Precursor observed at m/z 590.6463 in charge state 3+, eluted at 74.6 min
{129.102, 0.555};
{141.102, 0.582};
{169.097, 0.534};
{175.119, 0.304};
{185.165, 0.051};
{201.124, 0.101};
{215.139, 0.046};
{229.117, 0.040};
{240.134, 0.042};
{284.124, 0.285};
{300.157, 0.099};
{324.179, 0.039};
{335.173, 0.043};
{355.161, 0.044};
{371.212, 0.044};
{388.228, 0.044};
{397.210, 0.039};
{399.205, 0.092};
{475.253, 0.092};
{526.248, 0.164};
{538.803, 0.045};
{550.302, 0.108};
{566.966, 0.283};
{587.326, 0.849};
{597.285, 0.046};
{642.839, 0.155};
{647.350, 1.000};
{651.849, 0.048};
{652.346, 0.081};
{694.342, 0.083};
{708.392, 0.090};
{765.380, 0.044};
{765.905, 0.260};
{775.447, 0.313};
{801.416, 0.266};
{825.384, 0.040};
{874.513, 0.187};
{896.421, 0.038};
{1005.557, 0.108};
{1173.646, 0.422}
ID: APADLEPAMVKPFLDR
ID confidence: 0.99
Precursor error: -0.6 ppm
Backbone bonds with an ion: 13 of 15
Source protein: Reverse transcriptase domain-containing protein (Pden_0447, A1AZ67)
Position in protein: 489-504
Taxon: Paracoccus denitrificans
Ions assigned:
a(2)+	141.102
b(2)+	169.097
y(1)+	175.119
int DL-CO	201.124
int DL	229.117
b(3)+	240.134
int PAD	284.124
int ADL	300.157
y(5)++	324.179
b(4)+	355.161
y(6)++	388.228
int PADL	397.210
int PAMV	399.205
int PADLE	526.248
y(9)++	538.803
y(4)+	550.302
y(15)+++	566.966
y(10)++	587.326
b(6)+	597.285
y(11)-H2O++	642.839
y(5)+	647.350
y(11)++	651.849
b(7)+	694.342
y(12)++	708.392
b(8)+	765.380
y(13)++	765.905
y(6)+	775.447
y(14)++	801.416
y(7)+	874.513
b(9)+	896.421
y(8)+	1005.557
y(10)+	1173.646

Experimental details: The sample under study is from Paracoccus denitrificans SD1. Sample conditions: material: cells. The enzyme used for digestion was trypsin. Fragmentation by HCD; spectra measured on Orbitrap Exploris 480.